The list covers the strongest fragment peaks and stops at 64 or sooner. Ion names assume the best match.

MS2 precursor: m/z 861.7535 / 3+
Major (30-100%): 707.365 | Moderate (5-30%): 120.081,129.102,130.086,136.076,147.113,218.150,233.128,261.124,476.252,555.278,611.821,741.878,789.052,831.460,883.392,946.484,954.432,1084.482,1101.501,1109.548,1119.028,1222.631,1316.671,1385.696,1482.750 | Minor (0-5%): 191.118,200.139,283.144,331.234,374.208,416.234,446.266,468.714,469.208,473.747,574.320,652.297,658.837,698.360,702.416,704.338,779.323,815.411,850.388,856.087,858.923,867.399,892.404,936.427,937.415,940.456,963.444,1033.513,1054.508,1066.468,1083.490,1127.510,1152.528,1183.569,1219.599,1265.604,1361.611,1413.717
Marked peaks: y1 +K = 147.113 | y2 +A = 218.150 | y3 +I = 331.234 | y4 +D = 446.266 | y5 +Q = 574.320 | y6 +K = 702.416 | y7 +E = 831.460 | y7²⁺ = 416.234 | y8 +D = 946.484 | y8²⁺ = 473.747 | y9 +Y = 1109.548 | y9²⁺ = 555.278 | y10 +L = 1222.631 | y10²⁺ = 611.821 | y11 +Y = 1385.696 | y12 +P = 1482.750 | y12²⁺ = 741.878 | y13²⁺ +F = 815.411 | y14²⁺ +S = 858.923 | y15²⁺ +Y = 940.456 | y17²⁺ +NN = 1054.508 | y18²⁺ +E = 1119.028 | y19³⁺ +K = 789.052 | b4 = 476.252 | b6 +NN = 704.338 | b7 +Y = 867.399 | b8 +S = 954.432 | b9 +F = 1101.501 | b11 +PY = 1361.611 | y1-H2O = 129.102 | y1-NH3 = 130.086 | y2-H2O = 200.139 | b8-H2O = 936.427 | b8-NH3 = 937.415 | b8-H2O²⁺ = 468.714 | b8-NH3²⁺ = 469.208 | b9-H2O = 1083.490 | b9-NH3 = 1084.482 | a2 = 191.118 | int. PY-CO = 233.128 | int. PY = 261.124 | int. PYL = 374.208 | int. PYLYD = 652.297 | Imm-F = 120.081 | Imm-Y = 136.076
Plausible peptides:
1. FAKENNYSFPYLYDEKQDIAK | confident, 99%
PTMs: none; Matched intensity: 68%; Bonds covered: 18 of 20; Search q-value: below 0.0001; From protein: Alkyl hydroperoxide reductase/ Thiol specific antioxidant/ Mal allergen (Celly_0134, F0RG09); Residues: 95-115; Order not fixed by the main ion series: F1-A2

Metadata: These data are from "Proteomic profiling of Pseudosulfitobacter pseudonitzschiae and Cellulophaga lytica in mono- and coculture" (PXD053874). Species in the dataset: Cellulophaga lytica and Pseudosulfitobacter pseudonitzschiae. Recorded for this sample: material: cells from agar colonies; medium: RMAR agar (1.2% agar). Protein cleavage by trypsin. The fragmentation method was HCD, and the measurements were made on Orbitrap Exploris 480.